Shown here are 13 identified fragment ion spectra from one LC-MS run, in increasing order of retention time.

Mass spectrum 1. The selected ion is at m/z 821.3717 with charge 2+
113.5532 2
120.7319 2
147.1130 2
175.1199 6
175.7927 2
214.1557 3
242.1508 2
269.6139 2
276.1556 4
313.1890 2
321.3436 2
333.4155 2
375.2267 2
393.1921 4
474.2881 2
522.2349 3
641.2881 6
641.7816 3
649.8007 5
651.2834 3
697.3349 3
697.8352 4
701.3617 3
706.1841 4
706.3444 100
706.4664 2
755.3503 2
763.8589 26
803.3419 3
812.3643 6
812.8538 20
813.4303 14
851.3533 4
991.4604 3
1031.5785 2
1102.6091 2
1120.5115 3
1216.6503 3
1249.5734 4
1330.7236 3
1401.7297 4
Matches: {"DDLPHGRAEEESMR": "99%"}
Cleavages seen: 8 of 13
Species: Acididesulfobacillus acetoxydans
Assigned peaks: y_1 (175.1199) | y_3 (393.1921) | y_4 (522.2349) | y_5 (651.2834) | y_7 (851.3533) | y_11++ (649.8007) | y_12++ (706.3444) | y_13++ (763.8589) | b_9 (991.4604) | b_10 (1120.5115) | y_11-NH3++ (641.2881) | y_12-H2O++ (697.3349) | y_12-NH3++ (697.8352) | y_13-NH3++ (755.3503) | precursor-H2O++ (812.3643) | precursor-NH3++ (812.8538)
Apparently also in the isolation window: QIANNAGKEGSVVVEK, 2+, precursor 821.95. Ions: y_1 (147.1130) | b_2 (242.1508) | y_2 (276.1556) | b_3 (313.1890) | y_3 (375.2267) | y_10 (1031.5785) | y_11 (1102.6091) | y_12 (1216.6503) | y_14 (1401.7297)

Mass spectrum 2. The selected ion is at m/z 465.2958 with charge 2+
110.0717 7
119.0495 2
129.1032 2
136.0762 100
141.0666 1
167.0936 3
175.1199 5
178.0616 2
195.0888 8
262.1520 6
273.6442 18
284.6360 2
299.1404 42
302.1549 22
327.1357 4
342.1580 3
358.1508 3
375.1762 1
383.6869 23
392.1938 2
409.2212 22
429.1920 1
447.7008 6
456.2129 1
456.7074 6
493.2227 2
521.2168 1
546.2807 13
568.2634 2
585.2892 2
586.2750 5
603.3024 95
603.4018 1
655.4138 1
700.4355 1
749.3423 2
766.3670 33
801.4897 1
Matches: {"KTVLLAER": "90%"}
Cleavages seen: 3 of 7
Species: Acididesulfobacillus acetoxydans
Assigned peaks: y_1 (175.1199) | y_6 (700.4355) | y_7 (801.4897)
Apparently also in the isolation window: YYGHFSR, 2+, precursor 465.22. Ions: y_2 (262.1520) | b_2 (327.1357) | y_3 (409.2212) | b_4 (521.2168) | y_4 (546.2807) | y_5 (603.3024) | y_6 (766.3670)

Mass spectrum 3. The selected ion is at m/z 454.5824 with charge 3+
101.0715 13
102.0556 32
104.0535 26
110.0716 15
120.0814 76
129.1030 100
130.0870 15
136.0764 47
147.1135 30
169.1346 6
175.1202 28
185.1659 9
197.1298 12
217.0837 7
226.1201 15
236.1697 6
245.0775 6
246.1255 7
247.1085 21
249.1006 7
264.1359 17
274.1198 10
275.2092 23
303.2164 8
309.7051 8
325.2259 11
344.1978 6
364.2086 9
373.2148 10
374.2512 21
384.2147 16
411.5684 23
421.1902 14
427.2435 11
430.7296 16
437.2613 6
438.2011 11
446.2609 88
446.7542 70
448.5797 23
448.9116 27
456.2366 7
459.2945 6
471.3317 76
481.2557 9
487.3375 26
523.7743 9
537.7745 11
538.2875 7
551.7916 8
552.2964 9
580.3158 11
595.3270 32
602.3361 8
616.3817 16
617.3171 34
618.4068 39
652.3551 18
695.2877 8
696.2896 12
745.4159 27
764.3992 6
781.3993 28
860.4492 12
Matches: {"EIRRPDGSYIR": "90%"}
Cleavages seen: 4 of 10
Species: Acididesulfobacillus acetoxydans
Assigned peaks: y_1 (175.1202) | y_5 (595.3270) | y_10+++ (411.5684) | b_6++ (384.2147) | b_9++ (537.7745) | y_9-NH3++ (551.7916) | a_1 (102.0556) | precursor-H2O+++ (448.5797) | precursor-NH3+++ (448.9116) | imm(Y) (136.0764) | y_9-NH3++ isotope (552.2964)

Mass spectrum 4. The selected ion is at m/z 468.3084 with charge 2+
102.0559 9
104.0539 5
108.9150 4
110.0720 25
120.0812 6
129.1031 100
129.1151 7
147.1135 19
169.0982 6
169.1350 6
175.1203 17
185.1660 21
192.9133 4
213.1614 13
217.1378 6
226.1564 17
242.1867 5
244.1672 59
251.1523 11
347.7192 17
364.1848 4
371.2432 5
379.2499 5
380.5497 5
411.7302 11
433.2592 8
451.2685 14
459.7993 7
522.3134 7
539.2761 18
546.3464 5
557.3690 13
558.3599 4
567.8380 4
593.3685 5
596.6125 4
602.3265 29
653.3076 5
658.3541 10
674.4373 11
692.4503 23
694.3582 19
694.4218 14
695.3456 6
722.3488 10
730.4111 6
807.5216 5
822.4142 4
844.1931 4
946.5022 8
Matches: {"KLHLTVPK": "99%"}
Cleavages seen: 6 of 7
Species: Acididesulfobacillus acetoxydans
Assigned peaks: y_1 (147.1135) | y_2 (244.1672) | y_5 (557.3690) | y_6 (694.4218) | y_6++ (347.7192) | y_7 (807.5216) | b_2 (242.1867) | b_3 (379.2499) | b_5 (593.3685) | b_6 (692.4503) | y_1-H2O (129.1031) | y_2-H2O (226.1564) | b_6-H2O (674.4373) | precursor-NH3++ (459.7993) | int HLTV (451.2685) | imm(H) (110.0720)

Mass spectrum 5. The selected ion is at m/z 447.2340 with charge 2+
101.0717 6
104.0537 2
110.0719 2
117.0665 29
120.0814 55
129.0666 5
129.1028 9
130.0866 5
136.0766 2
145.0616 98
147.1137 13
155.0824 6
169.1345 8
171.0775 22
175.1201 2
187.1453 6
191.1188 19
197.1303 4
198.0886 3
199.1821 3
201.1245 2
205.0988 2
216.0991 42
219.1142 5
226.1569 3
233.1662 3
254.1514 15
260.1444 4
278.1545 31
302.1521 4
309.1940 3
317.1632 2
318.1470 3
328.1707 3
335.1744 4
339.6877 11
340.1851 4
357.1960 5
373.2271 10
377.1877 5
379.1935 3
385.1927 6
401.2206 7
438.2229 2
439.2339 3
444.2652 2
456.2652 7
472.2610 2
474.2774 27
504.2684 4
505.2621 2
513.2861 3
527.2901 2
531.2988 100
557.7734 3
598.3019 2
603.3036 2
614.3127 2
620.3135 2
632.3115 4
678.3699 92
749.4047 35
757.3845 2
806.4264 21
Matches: {"SGAFGPVMK": "99%"}
Cleavages seen: 7 of 8
Species: Acididesulfobacillus acetoxydans
Assigned peaks: y_1 (147.1137) | y_2 (278.1545) | y_4 (474.2774) | y_5 (531.2988) | y_6 (678.3699) | y_6++ (339.6877) | y_7 (749.4047) | y_8 (806.4264) | b_2 (145.0616) | b_3 (216.0991) | y_1-H2O (129.1028) | y_1-NH3 (130.0866) | y_2-H2O (260.1444) | y_4-H2O (456.2652) | b_3-H2O (198.0886) | b_7-H2O (598.3019) | a_2 (117.0665) | int GA-CO (101.0717) | int GA (129.0666) | int GP (155.0824) | int PV-CO (169.1345) | int AF-CO (191.1188) | int PV (197.1303) | int FG (205.0988) | int AF (219.1142) | int GPV (254.1514) | int FGP (302.1521) | int PVM (328.1707) | int GPVM (385.1927) | int FGPV (401.2206) | imm(M) (104.0537) | imm(F) (120.0814)

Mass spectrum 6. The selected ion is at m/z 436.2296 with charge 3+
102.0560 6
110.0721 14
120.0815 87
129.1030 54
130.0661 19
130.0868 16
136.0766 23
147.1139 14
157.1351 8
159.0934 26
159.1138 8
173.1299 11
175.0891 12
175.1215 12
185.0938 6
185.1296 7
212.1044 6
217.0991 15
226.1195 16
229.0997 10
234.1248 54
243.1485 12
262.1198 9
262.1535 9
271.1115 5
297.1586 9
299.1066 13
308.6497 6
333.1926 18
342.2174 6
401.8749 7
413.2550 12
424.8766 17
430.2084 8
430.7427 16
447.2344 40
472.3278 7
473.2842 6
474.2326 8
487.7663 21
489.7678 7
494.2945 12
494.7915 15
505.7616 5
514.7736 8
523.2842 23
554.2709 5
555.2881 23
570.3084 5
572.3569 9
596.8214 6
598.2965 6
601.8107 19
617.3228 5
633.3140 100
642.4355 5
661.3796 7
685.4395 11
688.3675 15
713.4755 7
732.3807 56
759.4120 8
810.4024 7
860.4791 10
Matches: {"NFANKVWNASR": "99%"}
Cleavages seen: 10 of 10
Species: Acididesulfobacillus acetoxydans
Assigned peaks: y_1 (175.1215) | y_2 (262.1535) | y_3 (333.1926) | y_4 (447.2344) | y_5 (633.3140) | y_6 (732.3807) | y_7 (860.4791) | y_7++ (430.7427) | y_8++ (487.7663) | y_9++ (523.2842) | y_10++ (596.8214) | b_2 (262.1198) | y_4-NH3 (430.2084) | y_5-NH3++ (308.6497) | y_9-NH3++ (514.7736) | a_2 (234.1248) | int NK (243.1485) | int NKV (342.2174) | int ANKV (413.2550) | imm(F) (120.0815) | imm(W) (159.0934)

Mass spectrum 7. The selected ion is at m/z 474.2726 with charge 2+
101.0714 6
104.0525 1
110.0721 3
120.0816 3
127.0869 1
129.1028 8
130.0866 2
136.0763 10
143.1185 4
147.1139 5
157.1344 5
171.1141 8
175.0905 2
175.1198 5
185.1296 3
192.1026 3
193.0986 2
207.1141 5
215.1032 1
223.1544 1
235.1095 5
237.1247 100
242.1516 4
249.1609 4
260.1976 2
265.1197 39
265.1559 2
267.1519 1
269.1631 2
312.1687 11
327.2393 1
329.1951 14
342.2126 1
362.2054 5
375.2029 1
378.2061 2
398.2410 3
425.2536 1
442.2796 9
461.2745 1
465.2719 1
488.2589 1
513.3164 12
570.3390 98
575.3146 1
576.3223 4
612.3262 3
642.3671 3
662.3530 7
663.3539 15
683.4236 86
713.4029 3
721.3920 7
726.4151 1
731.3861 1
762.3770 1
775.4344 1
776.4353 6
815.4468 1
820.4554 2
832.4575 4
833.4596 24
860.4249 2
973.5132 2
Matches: {"TYIGALPGR": "99%"}
Cleavages seen: 6 of 8
Species: Acididesulfobacillus acetoxydans
Assigned peaks: y_1 (175.1198) | y_3 (329.1951) | y_4 (442.2796) | y_5 (513.3164) | y_6 (570.3390) | y_7 (683.4236) | y_7++ (342.2126) | b_2 (265.1197) | b_3 (378.2061) | y_3-NH3 (312.1687) | y_4-NH3 (425.2536) | a_2 (237.1247) | int IG-CO (143.1185) | int IG (171.1141) | int IGA (242.1516) | imm(Y) (136.0763)
Apparently also in the isolation window: LAMEVKHILENNKAER, 4+, precursor 474.51. Ions: b_2 (185.1296) | y_3 (375.2029) | y_6 (731.3861) | y_7 (860.4249) | y_8 (973.5132)

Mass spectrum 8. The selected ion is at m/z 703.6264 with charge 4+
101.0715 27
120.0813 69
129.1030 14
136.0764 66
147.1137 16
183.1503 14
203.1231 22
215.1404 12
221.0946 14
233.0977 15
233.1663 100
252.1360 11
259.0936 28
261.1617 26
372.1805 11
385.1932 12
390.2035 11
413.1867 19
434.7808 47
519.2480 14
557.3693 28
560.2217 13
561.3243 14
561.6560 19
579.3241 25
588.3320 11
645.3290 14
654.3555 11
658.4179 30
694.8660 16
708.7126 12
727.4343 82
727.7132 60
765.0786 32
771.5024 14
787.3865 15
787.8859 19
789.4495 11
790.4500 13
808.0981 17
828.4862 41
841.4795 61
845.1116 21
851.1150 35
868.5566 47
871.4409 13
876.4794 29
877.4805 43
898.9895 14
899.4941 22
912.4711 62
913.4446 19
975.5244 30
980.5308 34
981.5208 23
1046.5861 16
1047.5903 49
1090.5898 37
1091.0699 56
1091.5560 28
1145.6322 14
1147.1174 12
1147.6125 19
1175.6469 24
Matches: {"YGYGLDKIKEENYPATTPITPTVLK": "90%"}
Cleavages seen: 7 of 24
Species: Acididesulfobacillus acetoxydans
Assigned peaks: y_1 (147.1137) | y_5 (557.3693) | y_6 (658.4179) | y_7 (771.5024) | y_8 (868.5566) | y_8++ (434.7808) | b_2 (221.0946) | b_13++ (787.3865) | y_1-H2O (129.1030) | b_16-NH3++ (913.4446) | imm(Y) (136.0764) | b_13++ isotope (787.8859)

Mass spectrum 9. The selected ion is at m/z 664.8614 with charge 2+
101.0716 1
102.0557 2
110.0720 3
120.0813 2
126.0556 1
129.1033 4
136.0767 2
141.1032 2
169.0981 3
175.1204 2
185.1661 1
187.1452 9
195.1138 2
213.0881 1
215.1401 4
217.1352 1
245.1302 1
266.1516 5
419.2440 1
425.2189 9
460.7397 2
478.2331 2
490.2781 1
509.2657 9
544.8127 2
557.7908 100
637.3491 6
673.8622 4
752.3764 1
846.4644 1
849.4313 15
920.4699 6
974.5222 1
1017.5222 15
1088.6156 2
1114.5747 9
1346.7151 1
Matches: {"TLPPAPDFAPFR": "99%"}
Cleavages seen: 9 of 11
Species: Acididesulfobacillus acetoxydans
Assigned peaks: y_1 (175.1204) | y_3 (419.2440) | y_4 (490.2781) | y_5 (637.3491) | y_6 (752.3764) | y_7 (849.4313) | y_7++ (425.2189) | y_8 (920.4699) | y_8++ (460.7397) | y_9 (1017.5222) | y_9++ (509.2657) | y_10 (1114.5747) | y_10++ (557.7908) | b_2 (215.1401) | a_2 (187.1452) | int PA-CO (141.1032) | int PA (169.0981) | int PP (195.1138) | int PD (213.0881) | int PF-CO (217.1352) | int PF (245.1302) | int PPA (266.1516) | int PPAPD (478.2331) | imm(F) (120.0813)

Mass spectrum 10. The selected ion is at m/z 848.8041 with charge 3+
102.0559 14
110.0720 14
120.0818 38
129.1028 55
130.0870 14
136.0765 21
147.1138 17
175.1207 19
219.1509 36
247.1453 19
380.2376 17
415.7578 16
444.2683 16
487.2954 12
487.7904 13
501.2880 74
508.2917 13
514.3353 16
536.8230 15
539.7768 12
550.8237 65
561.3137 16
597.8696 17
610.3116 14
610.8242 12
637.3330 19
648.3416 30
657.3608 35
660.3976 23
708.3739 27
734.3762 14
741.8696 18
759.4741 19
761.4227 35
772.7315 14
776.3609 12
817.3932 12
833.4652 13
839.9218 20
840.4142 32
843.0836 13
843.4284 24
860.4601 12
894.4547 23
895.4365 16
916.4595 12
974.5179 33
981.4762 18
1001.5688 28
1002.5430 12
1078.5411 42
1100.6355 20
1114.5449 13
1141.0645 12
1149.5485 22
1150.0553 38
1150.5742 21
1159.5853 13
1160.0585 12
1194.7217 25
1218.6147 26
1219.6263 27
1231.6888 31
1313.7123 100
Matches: {"RHAPVVVAGNVMPELNVLSVESAR": "90%"}
Cleavages seen: 11 of 23
Species: Acididesulfobacillus acetoxydans
Assigned peaks: y_1 (175.1207) | y_6 (648.3416) | y_7 (761.4227) | y_9 (974.5179) | y_12 (1313.7123) | y_12++ (657.3608) | b_6 (660.3976) | b_7 (759.4741) | b_7++ (380.2376) | b_8++ (415.7578) | b_9++ (444.2683) | b_10 (1001.5688) | b_10++ (501.2880) | b_11 (1100.6355) | b_11++ (550.8237) | b_12 (1231.6888) | imm(E) (102.0559) | imm(H) (110.0720)

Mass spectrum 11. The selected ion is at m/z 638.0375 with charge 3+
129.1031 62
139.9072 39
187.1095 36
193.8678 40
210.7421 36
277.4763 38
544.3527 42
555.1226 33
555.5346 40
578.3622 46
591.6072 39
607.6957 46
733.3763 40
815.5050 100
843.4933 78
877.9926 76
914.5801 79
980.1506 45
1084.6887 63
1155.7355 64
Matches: {"GGISEEALAGIVSAIAGLKR": "90%"}
Cleavages seen: 5 of 19
Species: Acididesulfobacillus acetoxydans
Assigned peaks: y_5 (544.3527) | y_8 (815.5050) | y_9 (914.5801) | y_11 (1084.6887) | y_12 (1155.7355) | y_12++ (578.3622)

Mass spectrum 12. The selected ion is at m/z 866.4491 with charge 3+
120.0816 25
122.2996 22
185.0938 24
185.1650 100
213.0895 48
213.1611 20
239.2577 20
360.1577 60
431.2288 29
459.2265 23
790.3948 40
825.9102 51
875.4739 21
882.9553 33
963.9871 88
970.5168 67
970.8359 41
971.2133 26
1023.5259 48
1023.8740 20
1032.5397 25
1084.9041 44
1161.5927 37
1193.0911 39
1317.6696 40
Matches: {"VLPDFVYLAFDGVESAEEAEKLR": "90%"}
Cleavages seen: 7 of 22
Species: Acididesulfobacillus acetoxydans
Assigned peaks: y_9 (1032.5397) | y_10 (1161.5927) | y_12 (1317.6696) | y_14++ (790.3948) | y_15++ (825.9102) | y_17++ (963.9871) | y_21++ (1193.0911) | b_2 (213.1611) | a_2 (185.1650) | int PD-CO (185.0938) | int PD (213.0895) | int PDF (360.1577) | int PDFV (459.2265) | imm(F) (120.0816)

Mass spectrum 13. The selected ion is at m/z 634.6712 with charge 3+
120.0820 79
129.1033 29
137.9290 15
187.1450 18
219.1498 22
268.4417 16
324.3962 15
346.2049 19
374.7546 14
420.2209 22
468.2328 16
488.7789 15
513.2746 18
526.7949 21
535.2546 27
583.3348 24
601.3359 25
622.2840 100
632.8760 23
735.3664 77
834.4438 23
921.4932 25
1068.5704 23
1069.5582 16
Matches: {"TIPHIDIMFVISDSSAR": "90%"}
Cleavages seen: 6 of 16
Species: Acididesulfobacillus acetoxydans
Assigned peaks: y_4 (420.2209) | y_5 (535.2546) | y_6 (622.2840) | y_7 (735.3664) | y_8 (834.4438) | b_8 (921.4932) | b_9 (1068.5704) | a_2 (187.1450) | imm(F) (120.0820)

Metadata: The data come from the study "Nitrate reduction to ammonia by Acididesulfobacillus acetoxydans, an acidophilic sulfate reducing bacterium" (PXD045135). Source species: Acididesulfobacillus acetoxydans. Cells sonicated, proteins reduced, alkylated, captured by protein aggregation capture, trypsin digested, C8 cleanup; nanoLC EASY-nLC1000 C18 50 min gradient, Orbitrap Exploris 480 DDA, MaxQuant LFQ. Experimental condition: strain: DSM 29876; material: cells; medium: anoxic basal medium with glycerol and yeast extract; time: mid-exponential phase; treatment: nitrate as electron acceptor (20 mM nitrate). Digest: trypsin. Fragmentation: HCD; instrument: Orbitrap Exploris 480.